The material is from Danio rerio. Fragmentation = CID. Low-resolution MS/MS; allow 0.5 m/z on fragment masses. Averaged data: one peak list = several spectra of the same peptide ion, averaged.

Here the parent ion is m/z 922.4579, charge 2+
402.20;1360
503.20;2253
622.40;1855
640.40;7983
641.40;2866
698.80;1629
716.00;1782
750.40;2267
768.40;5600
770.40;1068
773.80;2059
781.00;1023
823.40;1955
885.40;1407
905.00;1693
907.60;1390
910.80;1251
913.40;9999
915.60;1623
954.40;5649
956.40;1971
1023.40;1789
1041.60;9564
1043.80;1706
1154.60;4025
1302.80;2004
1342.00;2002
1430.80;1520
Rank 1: AQVDEFLSWQHTNIR (near certain, 99%)
Theoretical neutral mass: 1842.9013 Da
Bond coverage: 10 of 14
Residues the ladder does not order: A1-Q2, E5-F6, N13-R15
Annotation:
402.20: y3
503.20: y4
622.40: y5-H2O
640.40: y5
641.40: y5 M+1
716.00: y11++
750.40: y6-H2O
768.40: y6
773.80: y12++
823.40: y13++
913.40: p-H2O++
954.40: y7
1023.40: y8-H2O
1041.60: y8
1154.60: y9
1430.80: y11